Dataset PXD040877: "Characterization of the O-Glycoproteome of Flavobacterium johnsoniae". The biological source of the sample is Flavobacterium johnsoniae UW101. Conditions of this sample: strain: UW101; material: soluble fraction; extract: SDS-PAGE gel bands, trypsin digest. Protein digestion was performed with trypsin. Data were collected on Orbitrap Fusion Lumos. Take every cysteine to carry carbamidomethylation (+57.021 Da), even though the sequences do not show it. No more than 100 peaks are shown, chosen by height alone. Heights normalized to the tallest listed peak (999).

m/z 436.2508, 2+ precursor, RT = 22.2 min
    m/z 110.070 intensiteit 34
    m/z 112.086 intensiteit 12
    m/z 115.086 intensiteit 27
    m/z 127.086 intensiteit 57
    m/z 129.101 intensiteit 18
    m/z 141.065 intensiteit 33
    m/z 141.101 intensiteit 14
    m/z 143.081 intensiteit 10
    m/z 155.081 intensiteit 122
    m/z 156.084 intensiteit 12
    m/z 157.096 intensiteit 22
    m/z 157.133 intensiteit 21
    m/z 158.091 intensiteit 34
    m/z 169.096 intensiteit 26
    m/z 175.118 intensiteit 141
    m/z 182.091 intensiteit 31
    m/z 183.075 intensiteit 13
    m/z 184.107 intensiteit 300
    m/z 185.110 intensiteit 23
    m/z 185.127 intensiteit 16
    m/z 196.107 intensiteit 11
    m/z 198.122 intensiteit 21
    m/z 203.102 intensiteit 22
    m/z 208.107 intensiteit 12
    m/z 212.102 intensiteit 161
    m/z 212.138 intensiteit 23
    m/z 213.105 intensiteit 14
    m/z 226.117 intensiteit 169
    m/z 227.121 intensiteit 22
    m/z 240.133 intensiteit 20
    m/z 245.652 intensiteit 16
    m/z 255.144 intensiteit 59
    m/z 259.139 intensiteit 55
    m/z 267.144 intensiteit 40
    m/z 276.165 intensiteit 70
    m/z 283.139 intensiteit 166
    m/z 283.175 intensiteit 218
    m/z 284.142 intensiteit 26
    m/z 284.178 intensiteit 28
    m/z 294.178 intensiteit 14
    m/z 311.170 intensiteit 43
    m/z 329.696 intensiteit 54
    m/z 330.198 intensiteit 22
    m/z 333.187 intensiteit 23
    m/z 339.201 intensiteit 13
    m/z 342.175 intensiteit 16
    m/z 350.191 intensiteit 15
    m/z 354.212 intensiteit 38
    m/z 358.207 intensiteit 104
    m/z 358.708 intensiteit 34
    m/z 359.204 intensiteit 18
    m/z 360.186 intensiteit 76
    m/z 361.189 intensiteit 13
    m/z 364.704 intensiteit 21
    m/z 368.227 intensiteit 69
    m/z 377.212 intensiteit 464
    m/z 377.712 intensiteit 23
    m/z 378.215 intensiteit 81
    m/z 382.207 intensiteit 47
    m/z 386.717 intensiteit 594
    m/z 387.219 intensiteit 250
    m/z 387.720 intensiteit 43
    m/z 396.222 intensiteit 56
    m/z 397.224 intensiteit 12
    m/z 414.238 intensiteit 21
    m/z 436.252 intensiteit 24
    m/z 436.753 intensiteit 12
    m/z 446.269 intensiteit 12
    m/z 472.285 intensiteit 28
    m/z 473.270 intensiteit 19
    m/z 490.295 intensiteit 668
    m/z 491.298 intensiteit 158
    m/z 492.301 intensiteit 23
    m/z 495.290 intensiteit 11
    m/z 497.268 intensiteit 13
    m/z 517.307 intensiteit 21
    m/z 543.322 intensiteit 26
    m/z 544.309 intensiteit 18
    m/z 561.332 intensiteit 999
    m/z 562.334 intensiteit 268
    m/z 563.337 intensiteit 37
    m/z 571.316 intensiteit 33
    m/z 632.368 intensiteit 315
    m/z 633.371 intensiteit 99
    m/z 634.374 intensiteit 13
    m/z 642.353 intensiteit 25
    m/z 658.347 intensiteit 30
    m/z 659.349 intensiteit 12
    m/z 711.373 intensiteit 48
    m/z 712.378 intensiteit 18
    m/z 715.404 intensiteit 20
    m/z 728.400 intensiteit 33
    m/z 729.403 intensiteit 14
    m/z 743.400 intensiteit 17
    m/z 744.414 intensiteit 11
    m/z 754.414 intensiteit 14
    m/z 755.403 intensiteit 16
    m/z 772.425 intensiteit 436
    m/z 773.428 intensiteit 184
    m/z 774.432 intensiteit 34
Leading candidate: VGT(-h2o)AAITTR
Reliability: 0.90
Modifications: dehydration on T3
Formula: C37H66N12O12
Monoisotopic mass: 870.4923 Da
Mass error: -6.0 ppm
Bond coverage: 8 of 8
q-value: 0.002
Protein's organism: Flavobacterium johnsoniae
Annotated peaks: 112.09 is Imm-R-NH3, 115.09 is internal-AA-CO, 127.09 is internal-T(-h2o)A-CO, 129.10 is a(2), 141.07 is internal-GT(-h2o), 143.08 is internal-AA, 155.08 is internal-T(-h2o)A, 156.08 is internal-T(-h2o)A iso1, 157.10 is b(2), 157.13 is internal-AI-CO, 158.09 is y(1)-NH3, 175.12 is y(1), 185.13 is internal-AI, 203.10 is internal-TT, 208.11 is internal-T(-h2o)AA-H2O, 212.10 is internal-GT(-h2o)A, 212.14 is a(3), 213.11 is internal-GT(-h2o)A iso1, 226.12 is internal-T(-h2o)AA, 227.12 is internal-T(-h2o)AA iso1, 240.13 is b(3), 245.65 is y(4)++, 259.14 is y(2)-NH3, 276.17 is y(2), 283.14 is internal-GT(-h2o)AA, 283.18 is a(4), 284.14 is internal-GT(-h2o)AA iso1, 284.18 is a(4) iso1, 311.17 is b(4), 339.20 is internal-T(-h2o)AAI, 354.21 is a(5), 358.21 is y(7)++, 358.71 is y(7)++ iso1, 359.20 is y(3)-H2O, 360.19 is y(3)-NH3, 361.19 is y(3)-NH3 iso1, 377.21 is y(3), 378.22 is y(3) iso1, 382.21 is b(5), 386.72 is y(8)++, 387.22 is internal-AITT, 436.25 is precursor++, 436.75 is precursor++ iso1, 472.29 is y(4)-H2O, 473.27 is y(4)-NH3, 490.30 is y(4), 491.30 is y(4) iso1, 492.30 is y(4) iso2, 495.29 is b(6), 543.32 is y(5)-H2O, 544.31 is y(5)-NH3, 561.33 is y(5), 562.33 is y(5) iso1, 563.34 is y(5) iso2, 632.37 is y(6), 633.37 is y(6) iso1, 634.37 is y(6) iso2, 715.40 is y(7), 754.41 is y(8)-H2O, 755.40 is y(8)-NH3, 772.43 is y(8), 773.43 is y(8) iso1, 774.43 is y(8) iso2